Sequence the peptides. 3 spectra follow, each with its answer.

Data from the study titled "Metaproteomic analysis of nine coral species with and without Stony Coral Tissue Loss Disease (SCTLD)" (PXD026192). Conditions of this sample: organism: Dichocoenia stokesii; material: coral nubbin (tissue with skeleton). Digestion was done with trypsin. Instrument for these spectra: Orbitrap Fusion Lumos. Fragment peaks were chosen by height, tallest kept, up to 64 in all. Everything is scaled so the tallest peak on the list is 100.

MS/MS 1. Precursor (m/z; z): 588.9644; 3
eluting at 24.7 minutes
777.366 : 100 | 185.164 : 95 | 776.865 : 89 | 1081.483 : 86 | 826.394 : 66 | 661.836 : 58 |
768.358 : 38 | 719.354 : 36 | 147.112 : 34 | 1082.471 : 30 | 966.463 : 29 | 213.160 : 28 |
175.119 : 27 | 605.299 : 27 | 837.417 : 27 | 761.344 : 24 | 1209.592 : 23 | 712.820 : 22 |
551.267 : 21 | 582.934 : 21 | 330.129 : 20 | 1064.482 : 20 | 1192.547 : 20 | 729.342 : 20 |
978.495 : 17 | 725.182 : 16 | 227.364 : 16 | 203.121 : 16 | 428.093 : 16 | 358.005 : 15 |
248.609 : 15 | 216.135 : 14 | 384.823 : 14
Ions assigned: 147.112 [y1]; 185.164 [a2]; 213.160 [b2]; 330.129 [int. VDD]; 551.267 [y13 3+]; 605.299 [y9 2+]; 661.836 [y10 2+]; 719.354 [y11 2+]; 768.358 [y12-NH3 2+]; 776.865 [y12 2+]; 777.366 [y12 2+ isotope]; 826.394 [y13 2+]; 837.417 [y6]; 966.463 [y7]; 1064.482 [y8-NH3]; 1081.483 [y8]; 1192.547 [y9-NH3]; 1209.592 [y9]
Candidate sequences: {"IVDDLKDENEQYRK": "99%"}
PTMs: none; Molecular formula: C75H121N21O28; Theoretical neutral mass: 1763.8690 Da; Precursor error: +1.3 ppm; Share of listed intensity explained: 74%; Measured neutral mass: 1763.871 Da

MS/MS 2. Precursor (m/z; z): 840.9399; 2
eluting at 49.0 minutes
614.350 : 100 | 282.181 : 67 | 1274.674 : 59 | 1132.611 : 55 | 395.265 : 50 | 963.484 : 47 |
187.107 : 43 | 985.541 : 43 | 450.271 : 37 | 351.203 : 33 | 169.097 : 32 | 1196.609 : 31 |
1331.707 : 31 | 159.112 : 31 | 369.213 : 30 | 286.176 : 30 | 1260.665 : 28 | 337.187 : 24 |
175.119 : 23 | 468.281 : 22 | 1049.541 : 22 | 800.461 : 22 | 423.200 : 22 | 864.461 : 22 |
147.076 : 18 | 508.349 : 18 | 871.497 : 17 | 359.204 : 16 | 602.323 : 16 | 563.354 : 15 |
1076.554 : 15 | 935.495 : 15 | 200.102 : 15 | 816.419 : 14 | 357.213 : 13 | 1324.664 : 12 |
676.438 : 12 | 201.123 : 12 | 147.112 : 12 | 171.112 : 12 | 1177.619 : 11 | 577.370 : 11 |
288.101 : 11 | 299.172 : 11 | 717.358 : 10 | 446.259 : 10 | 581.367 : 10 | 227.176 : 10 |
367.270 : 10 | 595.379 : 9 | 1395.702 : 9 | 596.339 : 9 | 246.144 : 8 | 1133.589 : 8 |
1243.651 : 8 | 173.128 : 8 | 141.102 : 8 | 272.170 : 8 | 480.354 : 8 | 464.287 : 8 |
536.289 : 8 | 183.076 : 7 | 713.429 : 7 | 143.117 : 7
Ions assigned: 159.112 [a2]; 169.097 [b2-H2O]; 175.119 [y1]; 187.107 [b2]; 286.176 [b3]; 299.172 [int. VAQ]; 357.213 [b4]; 359.204 [y3-CH4SO]; 423.200 [y3]; 536.289 [y4]; 713.429 [y6-CH4SO]; 800.461 [y7-CH4SO]; 864.461 [y7]; 871.497 [y8-CH4SO]; 935.495 [y8]; 985.541 [y9-CH4SO]; 1049.541 [y9]; 1132.611 [y10-CH4SO]; 1196.609 [y10]; 1260.665 [y11-CH4SO]; 1324.664 [y11]; 1331.707 [y12-CH4SO]; 1395.702 [y12]
Candidate sequences: {"SVVAQFNASQLITM(ox)R": "99%"}
PTMs: oxidation on M14; Molecular formula: C72H121N21O23S; Theoretical neutral mass: 1679.8665 Da; Precursor error: -0.7 ppm; Share of listed intensity explained: 40%; Measured neutral mass: 1679.865 Da

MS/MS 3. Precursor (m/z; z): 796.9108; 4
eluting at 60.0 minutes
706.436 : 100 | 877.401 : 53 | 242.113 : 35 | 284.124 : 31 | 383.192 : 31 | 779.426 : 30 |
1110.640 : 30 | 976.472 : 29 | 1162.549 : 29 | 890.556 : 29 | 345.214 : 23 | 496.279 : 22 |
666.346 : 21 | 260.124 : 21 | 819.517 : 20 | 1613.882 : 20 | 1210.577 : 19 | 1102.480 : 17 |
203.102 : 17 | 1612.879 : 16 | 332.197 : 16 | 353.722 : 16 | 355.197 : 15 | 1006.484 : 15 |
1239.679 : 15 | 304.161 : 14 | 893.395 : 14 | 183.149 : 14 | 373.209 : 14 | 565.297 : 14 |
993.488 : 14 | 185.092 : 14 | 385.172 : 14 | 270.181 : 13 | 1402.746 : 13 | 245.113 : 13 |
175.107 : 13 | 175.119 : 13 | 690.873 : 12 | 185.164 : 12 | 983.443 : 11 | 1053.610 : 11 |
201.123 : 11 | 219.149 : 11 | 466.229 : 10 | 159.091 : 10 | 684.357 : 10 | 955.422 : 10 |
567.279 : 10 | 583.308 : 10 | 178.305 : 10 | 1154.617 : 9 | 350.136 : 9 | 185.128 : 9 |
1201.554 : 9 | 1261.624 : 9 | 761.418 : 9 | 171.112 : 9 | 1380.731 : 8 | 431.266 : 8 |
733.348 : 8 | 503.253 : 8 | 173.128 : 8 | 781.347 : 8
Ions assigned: 175.107 [a2]; 175.119 [y1]; 185.092 [b2-H2O]; 203.102 [b2]; 242.113 [b3-H2O]; 260.124 [b3]; 270.181 [int. GIV]; 345.214 [a4]; 350.136 [int. YEG]; 353.722 [y6 2+]; 355.197 [b4-H2O]; 373.209 [b4]; 503.253 [int. PIYE]; 706.436 [y6]; 819.517 [y7]; 890.556 [y8]; 1053.610 [y9]; 1110.640 [y10]; 1239.679 [y11]; 1402.746 [y12]; 1612.879 [y14]; 1613.882 [y14 isotope]
Candidate sequences: {"TTGIVMDSGDGVTHTVPIYEGYALPHAILR via the M+1 peak": "90%"}
PTMs: none; Molecular formula: C142H223N37O44S; Theoretical neutral mass: 3182.6070 Da; Share of listed intensity explained: 42%; Measured neutral mass: 3183.614 Da (M+1 peak)